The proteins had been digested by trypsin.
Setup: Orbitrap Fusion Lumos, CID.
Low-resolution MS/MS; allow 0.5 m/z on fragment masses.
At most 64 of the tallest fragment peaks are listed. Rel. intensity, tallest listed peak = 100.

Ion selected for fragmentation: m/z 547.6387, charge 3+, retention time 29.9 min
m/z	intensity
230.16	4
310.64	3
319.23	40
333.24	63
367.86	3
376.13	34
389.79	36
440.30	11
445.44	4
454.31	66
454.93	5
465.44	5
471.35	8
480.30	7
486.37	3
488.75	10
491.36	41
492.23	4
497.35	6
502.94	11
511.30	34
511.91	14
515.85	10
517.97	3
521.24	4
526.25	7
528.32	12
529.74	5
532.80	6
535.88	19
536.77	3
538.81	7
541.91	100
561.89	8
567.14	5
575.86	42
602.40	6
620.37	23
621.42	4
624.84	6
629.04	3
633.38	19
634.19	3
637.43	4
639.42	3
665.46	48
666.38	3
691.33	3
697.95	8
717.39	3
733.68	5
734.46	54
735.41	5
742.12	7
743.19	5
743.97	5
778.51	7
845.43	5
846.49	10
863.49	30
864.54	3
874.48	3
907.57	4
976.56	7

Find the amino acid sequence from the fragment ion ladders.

The precursor appears at m/z 547.6387 with charge 3+; its neutral mass is 1639.894 Da.

The y series goes from the C-terminus, and its starting value is water plus a proton (19.018):
y1 376.13: +357.11 = K(+229.16)
y2 491.36: +115.23 = D
y3 620.37: +129.01 = E
y4 734.46: +114.09 = N
y5 863.49: +129.03 = E
y6 976.56: +113.07 = L/I
Step from the last y ion to MH+: 664.34 = residues left unassigned

b fragments, read from the N-terminus, starting with one proton (1.007):
b2 471.35: +470.34 = a gap that could be L/I + Q, after taking off the terminal +229.16
b3 528.32: +56.97 = G
b4 665.46: +137.14 = H
b5 778.51: +113.05 = L/I
b6 907.57: +129.06 = E

What the steps support is [470.34 Da]GHLENEDK(tmt); they leave the rest open. Each L may be isoleucine.

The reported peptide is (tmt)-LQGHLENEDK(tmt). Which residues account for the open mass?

(tmt)-LQ accounts for the 470.34 gap (calc. 470.306).
Peptide mass: 1639.894 Da (calculated).

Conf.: high, 99%
Peak labels: 376.13 y1, 491.36 y2, 620.37 y3, 734.46 y4, 863.49 y5, 976.56 y6, 488.75 y6++, 471.35 b2, 528.32 b3, 665.46 b4, 333.24 b4++, 778.51 b5, 389.79 b5++, 907.57 b6, 454.31 b6++, 511.30 b7++, 575.86 b8++, 633.38 b9++, 602.40 y3-H2O, 717.39 y4-NH3, 845.43 y5-H2O, 846.49 y5-NH3, 541.91 precursor-H2O+++, 492.23 y2 M+1, 621.42 y3 M+1, 666.38 b4 M+1, 735.41 y4 M+1, 864.54 y5 M+1